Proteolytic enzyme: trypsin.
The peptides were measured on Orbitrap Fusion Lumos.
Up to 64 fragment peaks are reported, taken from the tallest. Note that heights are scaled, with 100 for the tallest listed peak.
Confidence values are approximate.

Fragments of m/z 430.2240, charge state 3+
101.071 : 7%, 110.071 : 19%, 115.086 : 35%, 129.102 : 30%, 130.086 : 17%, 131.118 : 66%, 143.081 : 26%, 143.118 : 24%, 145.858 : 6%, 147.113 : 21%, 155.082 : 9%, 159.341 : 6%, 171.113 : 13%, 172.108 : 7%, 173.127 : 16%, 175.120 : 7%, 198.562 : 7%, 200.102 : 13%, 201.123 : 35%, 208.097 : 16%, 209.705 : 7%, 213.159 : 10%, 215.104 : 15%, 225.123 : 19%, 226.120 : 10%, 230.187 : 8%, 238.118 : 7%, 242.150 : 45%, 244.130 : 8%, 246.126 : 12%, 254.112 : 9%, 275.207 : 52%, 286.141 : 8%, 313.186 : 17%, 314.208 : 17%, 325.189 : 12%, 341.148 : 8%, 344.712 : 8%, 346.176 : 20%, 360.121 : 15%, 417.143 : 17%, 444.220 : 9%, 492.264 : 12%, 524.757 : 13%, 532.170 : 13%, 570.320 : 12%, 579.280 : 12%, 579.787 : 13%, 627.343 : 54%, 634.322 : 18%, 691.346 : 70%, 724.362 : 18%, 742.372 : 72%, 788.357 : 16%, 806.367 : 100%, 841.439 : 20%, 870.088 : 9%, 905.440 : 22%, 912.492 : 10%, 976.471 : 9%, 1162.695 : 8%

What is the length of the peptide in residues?
Its length is 12 residues.

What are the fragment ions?
147.113 y1 +K; 275.207 y2 +K; 634.322 y5 +PM(ox)D; 691.346 y6 +G; 346.176 y6++; 806.367 y7 +D; 905.440 y8 +V; 976.471 y9 +A; 242.150 b2 +LQ; 313.186 b3 +A; 129.102 y1-H2O; 130.086 y1-NH3; 570.320 y5-CH4SO; 627.343 y6-CH4SO; 742.372 y7-CH4SO; 788.357 y7-H2O; 841.439 y8-CH4SO; 444.220 y8-H2O++; 579.280 y11-H2O++; 225.123 b2-NH3; 286.141 int. AVD; 360.121 int. PM(ox)D; 417.143 int. DGPM(ox); 101.071 Imm-Q

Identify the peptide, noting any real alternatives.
{"LQAAVDGPM(ox)DKK": "99%"}

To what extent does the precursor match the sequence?
The m/z calculates to 430.2237, so the error is +0.7 ppm.